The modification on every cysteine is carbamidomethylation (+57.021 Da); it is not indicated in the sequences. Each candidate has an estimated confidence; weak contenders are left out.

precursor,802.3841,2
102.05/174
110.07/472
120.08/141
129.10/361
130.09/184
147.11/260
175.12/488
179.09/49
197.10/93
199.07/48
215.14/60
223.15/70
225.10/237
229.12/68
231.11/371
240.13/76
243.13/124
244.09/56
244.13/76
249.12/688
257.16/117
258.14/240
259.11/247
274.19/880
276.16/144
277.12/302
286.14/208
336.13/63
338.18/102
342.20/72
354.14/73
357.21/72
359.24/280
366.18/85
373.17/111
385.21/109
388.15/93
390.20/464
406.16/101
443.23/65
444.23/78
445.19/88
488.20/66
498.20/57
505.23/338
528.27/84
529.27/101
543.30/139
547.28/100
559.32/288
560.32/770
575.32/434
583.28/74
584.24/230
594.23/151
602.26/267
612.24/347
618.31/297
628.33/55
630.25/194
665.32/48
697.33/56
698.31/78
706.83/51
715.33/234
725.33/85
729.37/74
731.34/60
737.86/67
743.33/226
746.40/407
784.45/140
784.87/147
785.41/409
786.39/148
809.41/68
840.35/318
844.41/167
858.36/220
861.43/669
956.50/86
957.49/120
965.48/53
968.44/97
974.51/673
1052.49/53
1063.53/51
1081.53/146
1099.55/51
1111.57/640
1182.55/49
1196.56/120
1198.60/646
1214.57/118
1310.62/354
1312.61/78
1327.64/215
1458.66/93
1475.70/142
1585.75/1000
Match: EFESHLDKLDNEK (prob. 99%)
Formula: C69H106N18O26 | Calculated mass: 1602.7526 Da | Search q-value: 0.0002 | Observed mass: 1602.754 Da | Residues the ladder does not order: none
Interpreted peaks:
147.11	y1
276.16	y2
390.20	y3
505.23	y4
618.31	y5
746.40	y6
861.43	y7
974.51	y8
1111.57	y9
1198.60	y10
1327.64	y11
737.86	y12^2
277.12	b2
406.16	b3
630.25	b5
743.33	b6
858.36	b7
1099.55	b9
1214.57	b10
129.10	y1-H2O
130.09	y1-NH3
258.14	y2-H2O
373.17	y3-NH3
488.20	y4-NH3
844.41	y7-NH3
956.50	y8-H2O
957.49	y8-NH3
547.28	y9-H2O^2
259.11	b2-H2O
388.15	b3-H2O
612.24	b5-H2O
725.33	b6-H2O
840.35	b7-H2O
968.44	b8-H2O
1081.53	b9-H2O
1196.56	b10-H2O
102.05	a1
249.12	a2
602.26	a5
197.10	SH-CO internal
225.10	SH internal
229.12	LD internal
244.09	NE internal
336.13	ESH-H2O internal
338.18	SHL internal
354.14	ESH internal
357.21	LDK internal
366.18	HLD internal
110.07	immonium H
120.08	immonium F

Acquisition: Enzymatic digestion was performed using trypsin. MS/MS acquired on Orbitrap Fusion Lumos.